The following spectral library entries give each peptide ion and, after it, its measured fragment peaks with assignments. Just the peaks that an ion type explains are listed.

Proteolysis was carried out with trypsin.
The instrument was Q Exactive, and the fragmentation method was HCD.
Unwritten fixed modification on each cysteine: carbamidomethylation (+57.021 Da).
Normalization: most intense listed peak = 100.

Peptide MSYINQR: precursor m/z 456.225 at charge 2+
BEGIN PEAKS
84.045		16.8 Imm-Q-NH3
86.097		100.0 Imm-L/I
87.056		8.3 Imm-N
101.072		16.7 Imm-Q
104.053		96.0 Imm-M
112.088		8.5 Imm-R-NH3
136.076		72.5 Imm-Y
158.092		8.9 y1-NH3
175.119		51.9 y1
191.085		34.0 a2
219.080		20.1 b2
303.178		7.5 y2
364.134		11.4 b3-H2O
417.221		32.8 y3
530.306		34.6 y4
693.368		39.8 y5
780.402		47.4 y6
END PEAKS
Posterior probability: 99%